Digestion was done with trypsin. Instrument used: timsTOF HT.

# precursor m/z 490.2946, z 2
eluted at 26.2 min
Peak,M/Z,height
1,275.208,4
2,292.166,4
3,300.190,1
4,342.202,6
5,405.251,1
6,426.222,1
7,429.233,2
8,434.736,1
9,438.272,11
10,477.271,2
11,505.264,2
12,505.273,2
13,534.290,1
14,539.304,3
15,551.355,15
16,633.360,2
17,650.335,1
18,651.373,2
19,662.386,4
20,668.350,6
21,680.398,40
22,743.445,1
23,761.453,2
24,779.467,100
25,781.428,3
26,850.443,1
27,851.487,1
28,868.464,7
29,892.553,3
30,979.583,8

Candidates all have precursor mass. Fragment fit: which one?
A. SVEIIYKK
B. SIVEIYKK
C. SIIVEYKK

Select B (SIVEIYKK). How many b and y ions match? 5 for A, 8 for B and 4 for C.

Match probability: 0.99
Peak annotations:
y(2)+	275.208
int(YK)	292.166
b(3)+	300.190
int(IVE)	342.202
int(IYK)	405.251
b(4)+	429.233
y(3)+	438.272
int(VEIY)	505.264
int(EIYK)	534.290
y(4)+	551.355
y(5)-H2O+	662.386
y(5)+	680.398
y(6)-H2O+	761.453
y(6)+	779.467
y(7)+	892.553
parent+	979.583
Another precursor seems to contribute: ISIELHNR (2+), giving y(3)+ 426.222, y(4)+ 539.304, y(5)+ 668.350, y(6)+ 781.428, y(7)+ 868.464